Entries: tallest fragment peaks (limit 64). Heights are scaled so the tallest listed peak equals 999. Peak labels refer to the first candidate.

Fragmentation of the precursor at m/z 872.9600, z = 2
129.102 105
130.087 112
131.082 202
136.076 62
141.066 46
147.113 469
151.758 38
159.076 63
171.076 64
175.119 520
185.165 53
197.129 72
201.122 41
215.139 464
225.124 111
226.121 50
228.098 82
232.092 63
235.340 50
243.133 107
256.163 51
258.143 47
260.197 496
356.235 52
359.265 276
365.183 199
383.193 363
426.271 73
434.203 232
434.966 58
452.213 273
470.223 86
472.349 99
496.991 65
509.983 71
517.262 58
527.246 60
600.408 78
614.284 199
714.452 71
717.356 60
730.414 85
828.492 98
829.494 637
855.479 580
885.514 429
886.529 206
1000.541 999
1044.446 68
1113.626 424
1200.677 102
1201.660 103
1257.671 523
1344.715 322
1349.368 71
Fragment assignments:
  147.113 y1+
  260.197 y2+
  359.265 y3+
  472.349 y4+
  600.408 y5+
  714.452 y6+
  828.492 y7+
  885.514 y8+
  1000.541 y9+
  1113.626 y10+
  1257.671 y12+
  1344.715 y13+
  243.133 b2+
  129.102 y1-H2O+
  130.087 y1-NH3+
  225.124 b2-H2O+
  383.193 b4-H2O+
  470.223 b5-H2O+
  527.246 b6-H2O+
  215.139 a2+
  131.082 int GT-CO
  141.066 int GT-H2O
  159.076 int GT
  201.122 int SI
  232.092 int SGS
  258.143 int GSI
Top hit: ELGTSGSIDGNNQLVIK - confident
Chemical formula: C73H125N21O28
Theoretical neutral mass: 1743.9003 Da
Matched intensity: 59%
Bonds covered: 13 of 16
Protein: Eukaryotic translation initiation factor 2 subunit 2 (EIF2S2, P20042)
Residues the ladder does not order: E1-L2, G3-T4, G6-S7

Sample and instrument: The sample derives from Homo sapiens. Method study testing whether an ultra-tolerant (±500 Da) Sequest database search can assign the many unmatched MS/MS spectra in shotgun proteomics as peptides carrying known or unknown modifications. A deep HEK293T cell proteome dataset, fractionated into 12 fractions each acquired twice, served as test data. Recorded for this sample: strain: HEK293T; material: cells; method: Q Exactive, data-dependent MS/MS. MS/MS fragmentation: HCD.